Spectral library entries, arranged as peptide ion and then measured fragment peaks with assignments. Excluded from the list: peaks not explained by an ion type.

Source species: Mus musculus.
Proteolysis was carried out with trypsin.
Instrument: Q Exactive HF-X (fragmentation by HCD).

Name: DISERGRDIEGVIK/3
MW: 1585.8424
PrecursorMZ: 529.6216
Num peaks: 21
129.103 33 y1-H2O
130.086 39 y1-NH3
147.113 42 y1
201.123 20 a2
229.118 4 b2
242.185 2 y2-H2O
260.197 12 y2
358.160 8 int(DIE)
407.716 4 b7^2
416.284 3 y4
465.225 15 b8^2
491.279 17 y13^3
523.945 8 parent-NH3^3
586.289 10 b10^2
614.799 51 b11^2
664.334 100 b12^2
671.355 7 y12-NH3^2
671.859 9 y12-NH3^2 M+1
679.872 3 y12^2
720.874 37 b13^2
1211.553 3 b11-NH3
Probability correct: 98%